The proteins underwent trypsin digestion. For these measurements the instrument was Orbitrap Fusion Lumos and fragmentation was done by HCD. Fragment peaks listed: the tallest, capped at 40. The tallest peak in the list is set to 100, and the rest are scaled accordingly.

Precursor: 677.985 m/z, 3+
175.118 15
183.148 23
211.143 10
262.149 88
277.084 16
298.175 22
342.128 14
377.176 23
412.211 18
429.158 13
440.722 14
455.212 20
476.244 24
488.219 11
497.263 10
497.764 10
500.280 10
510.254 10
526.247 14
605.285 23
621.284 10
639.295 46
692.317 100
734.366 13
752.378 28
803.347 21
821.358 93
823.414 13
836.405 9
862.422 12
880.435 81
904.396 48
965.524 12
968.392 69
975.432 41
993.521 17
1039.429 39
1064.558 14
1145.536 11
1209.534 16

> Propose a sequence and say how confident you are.
PISPDELAGLAM[Oxidation]ESEVDSR (very high, 99%)

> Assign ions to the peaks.
175.118 = y1, 262.149 = y2, 377.176 = y3, 476.244 = y4, 605.285 = y5, 692.317 = y6, 821.358 = y7, 968.392 = y8, 1039.429 = y9, 1209.534 = y11, 211.143 = b2, 298.175 = b3, 510.254 = b5, 639.295 = b6, 752.378 = b7, 823.414 = b8, 880.435 = b9, 993.521 = b10, 1064.558 = b11, 803.347 = y7-H2O, 904.396 = y8-CH4SO, 975.432 = y9-CH4SO, 1145.536 = y11-CH4SO, 621.284 = b6-H2O, 734.366 = b7-H2O, 862.422 = b9-H2O, 183.148 = a2, 965.524 = a10, 277.084 = internal M[Oxidation]E, 342.128 = internal PDE, 429.158 = internal SPDE, 455.212 = internal PDEL, 526.247 = internal PDELA

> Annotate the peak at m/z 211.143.
The peak at m/z 211.143 is b2: the first 2 residues (PI), charge 1+.

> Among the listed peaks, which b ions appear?
b2, b3, b5, b6, b7, b8, b9, b10 and b11.

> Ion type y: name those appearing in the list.
y1, y2, y3, y4, y5, y6, y7, y8, y9 and y11.